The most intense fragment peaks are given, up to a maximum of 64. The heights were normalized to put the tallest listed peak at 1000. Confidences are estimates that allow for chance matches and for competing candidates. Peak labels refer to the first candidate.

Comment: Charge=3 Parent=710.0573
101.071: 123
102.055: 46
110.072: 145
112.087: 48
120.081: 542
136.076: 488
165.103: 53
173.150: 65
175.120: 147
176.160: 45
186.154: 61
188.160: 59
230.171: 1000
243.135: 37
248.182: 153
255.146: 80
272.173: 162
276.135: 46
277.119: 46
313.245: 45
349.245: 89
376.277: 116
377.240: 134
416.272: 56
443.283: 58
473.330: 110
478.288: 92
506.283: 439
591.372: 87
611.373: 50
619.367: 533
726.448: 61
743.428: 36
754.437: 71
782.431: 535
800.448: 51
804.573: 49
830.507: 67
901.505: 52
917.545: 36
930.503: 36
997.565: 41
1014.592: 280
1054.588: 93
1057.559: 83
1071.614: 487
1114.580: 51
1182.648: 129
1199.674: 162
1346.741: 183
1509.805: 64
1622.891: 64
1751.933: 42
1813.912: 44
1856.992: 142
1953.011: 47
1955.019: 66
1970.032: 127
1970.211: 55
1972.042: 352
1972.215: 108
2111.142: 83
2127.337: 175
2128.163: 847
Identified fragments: [(175.120, "y(1)"), (272.173, "y(2)"), (830.507, "y(5)"), (917.545, "y(6)"), (1014.592, "y(7)"), (1071.614, "y(8)"), (1199.674, "y(9)"), (1346.741, "y(10)"), (1509.805, "y(11)"), (1622.891, "y(12)"), (1751.933, "y(13)"), (377.240, "b(1)"), (506.283, "b(2)"), (619.367, "b(3)"), (782.431, "b(4)"), (1057.559, "b(6)"), (1114.580, "b(7)"), (1856.992, "b(12)"), (255.146, "y(2)-NH3"), (726.448, "y(4)-NH3"), (997.565, "y(7)-NH3"), (1054.588, "y(8)-NH3"), (1182.648, "y(9)-NH3"), (349.245, "a(1)"), (478.288, "a(2)"), (591.372, "a(3)"), (754.437, "a(4)"), (2128.163, "p"), (243.135, "int(EL)"), (276.135, "int(FQ)"), (743.428, "int(PSSNK(tmt))"), (101.071, "Imm-Q"), (102.055, "Imm-E"), (112.087, "Imm-R-NH3"), (120.081, "Imm-F"), (136.076, "Imm-Y"), (230.171, "tag ion")]
Leading candidate: (tmt)-FELYFQGPSSNK(tmt)PR, 0.99
Elemental formula: C93[13C]8H152N22[15N]2O26
Theoretical neutral mass: 2127.1519 Da
Precursor error: -0.8 ppm
Share of listed intensity explained: 77%
Cleavages seen: 11 of 13
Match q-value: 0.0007
Species: Homo sapiens
Precursor neutral mass: 2127.150 Da

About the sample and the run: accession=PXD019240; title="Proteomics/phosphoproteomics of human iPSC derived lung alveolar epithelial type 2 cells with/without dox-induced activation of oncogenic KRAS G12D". Sample source (organism): Homo sapiens. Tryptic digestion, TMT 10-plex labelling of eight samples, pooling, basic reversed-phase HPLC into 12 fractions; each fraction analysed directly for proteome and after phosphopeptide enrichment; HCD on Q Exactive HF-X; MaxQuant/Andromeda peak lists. Conditions of this sample: strain: iPSC line with NKX2-1 GFP and SFTPC tdTomato reporters; material: iPSC-derived alveolar epithelial type 2 cells; genotype: doxycycline-inducible KRAS G12D in AAVS1; extract: whole proteome; tmt mix: doxycycline vs vehicle. Proteins were proteolysed with trypsin. The peptides were measured on Q Exactive HF-X. Multiply charged fragments may be listed at their singly charged m/z, since the data were charge-deconvoluted.